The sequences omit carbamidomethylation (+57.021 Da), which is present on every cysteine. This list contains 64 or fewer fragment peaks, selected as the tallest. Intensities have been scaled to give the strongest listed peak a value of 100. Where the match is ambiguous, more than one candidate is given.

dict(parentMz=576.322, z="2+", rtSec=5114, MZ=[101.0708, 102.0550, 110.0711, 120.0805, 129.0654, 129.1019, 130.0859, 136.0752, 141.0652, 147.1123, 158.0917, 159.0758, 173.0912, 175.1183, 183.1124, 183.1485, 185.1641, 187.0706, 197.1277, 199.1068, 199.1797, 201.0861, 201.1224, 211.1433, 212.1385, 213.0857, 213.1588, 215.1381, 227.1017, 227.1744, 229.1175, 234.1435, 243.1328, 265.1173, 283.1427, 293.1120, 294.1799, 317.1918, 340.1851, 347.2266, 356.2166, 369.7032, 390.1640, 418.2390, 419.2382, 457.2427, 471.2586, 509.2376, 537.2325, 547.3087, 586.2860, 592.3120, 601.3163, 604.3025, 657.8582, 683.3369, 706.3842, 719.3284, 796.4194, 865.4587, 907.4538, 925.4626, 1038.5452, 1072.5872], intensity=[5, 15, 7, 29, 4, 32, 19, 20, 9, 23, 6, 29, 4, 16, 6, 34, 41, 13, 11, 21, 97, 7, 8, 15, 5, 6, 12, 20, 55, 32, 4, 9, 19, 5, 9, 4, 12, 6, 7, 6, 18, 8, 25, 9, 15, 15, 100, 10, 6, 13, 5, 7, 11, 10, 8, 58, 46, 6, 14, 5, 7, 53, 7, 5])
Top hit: IIEIPEYFK 0.99
Modified residues: none | Molecular formula: C57H86N10O15 | Intensity explained: 43% | Bond coverage: 8 of 8 | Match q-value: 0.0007 | Source protein: Fibronectin type III domain containing protein (Bm4801, A0A4E9F3V9) | Protein positions: 635-643 | Observed mass: 1150.629 Da
Explained peaks:
| m/z | ion |
|---|---|
| 102.0550 | immonium E |
| 120.0805 | immonium F |
| 129.1019 | y1-H2O |
| 130.0859 | y1-NH3 |
| 136.0752 | immonium Y |
| 147.1123 | y1 |
| 199.1797 | a2 |
| 227.1744 | b2 |
| 294.1799 | y2 |
| 340.1851 | int EIP |
| 356.2166 | b3 |
| 390.1640 | int PEY |
| 457.2427 | y3 |
| 537.2325 | int PEYF |
| 586.2860 | y4 |
| 683.3369 | y5 |
| 796.4194 | y6 |
| 907.4538 | y7-H2O |
| 925.4626 | y7 |
| 1038.5452 | y8 |

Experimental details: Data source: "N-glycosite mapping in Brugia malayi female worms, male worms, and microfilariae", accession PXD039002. Sample species: Brugia malayi. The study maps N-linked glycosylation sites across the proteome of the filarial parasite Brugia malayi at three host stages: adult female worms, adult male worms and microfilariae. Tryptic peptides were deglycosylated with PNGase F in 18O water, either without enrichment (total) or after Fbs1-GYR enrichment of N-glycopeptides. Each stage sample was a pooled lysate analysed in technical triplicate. Recorded for this sample: material: microfilariae; time: microfilariae; treatment: PNGase F deglycosylation in 18O water; extract: total tryptic peptides (no enrichment). Cleaved with trypsin. Acquired on Q Exactive with HCD.